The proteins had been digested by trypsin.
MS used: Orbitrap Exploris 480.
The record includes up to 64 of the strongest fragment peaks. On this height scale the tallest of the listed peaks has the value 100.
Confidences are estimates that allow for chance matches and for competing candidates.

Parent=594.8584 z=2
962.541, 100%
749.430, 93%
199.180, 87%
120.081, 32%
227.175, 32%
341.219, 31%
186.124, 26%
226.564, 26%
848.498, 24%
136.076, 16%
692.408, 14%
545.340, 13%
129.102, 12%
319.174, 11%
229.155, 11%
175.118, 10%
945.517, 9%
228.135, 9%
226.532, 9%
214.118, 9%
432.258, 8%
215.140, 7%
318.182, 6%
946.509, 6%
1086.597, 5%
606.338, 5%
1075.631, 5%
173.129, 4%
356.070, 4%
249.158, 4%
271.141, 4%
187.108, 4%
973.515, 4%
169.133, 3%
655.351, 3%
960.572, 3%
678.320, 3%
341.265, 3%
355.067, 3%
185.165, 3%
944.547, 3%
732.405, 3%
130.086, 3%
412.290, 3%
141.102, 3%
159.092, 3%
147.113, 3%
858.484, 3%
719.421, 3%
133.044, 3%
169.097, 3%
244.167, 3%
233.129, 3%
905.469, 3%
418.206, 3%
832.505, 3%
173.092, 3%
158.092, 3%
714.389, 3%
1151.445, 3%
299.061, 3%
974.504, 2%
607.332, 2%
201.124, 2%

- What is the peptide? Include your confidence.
  LINVGFLIGSR, high, 99%

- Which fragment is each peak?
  {"120.081": "immonium F", "158.092": "y1-NH3", "175.118": "y1", "186.124": "int. NV-CO", "199.180": "a2", "214.118": "int. NV", "227.175": "b2", "228.135": "int. IN", "271.141": "int. NVG", "318.182": "int. GFL", "319.174": "y3", "341.219": "b3", "418.206": "int. NVGF", "432.258": "y4", "545.340": "y5", "692.408": "y6", "732.405": "y7-NH3", "749.430": "y7", "848.498": "y8", "945.517": "y9-NH3", "962.541": "y9", "1075.631": "y10"}

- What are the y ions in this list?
  y1, y3, y4, y5, y6, y7, y8, y9 and y10.

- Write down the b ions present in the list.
  b2 and b3.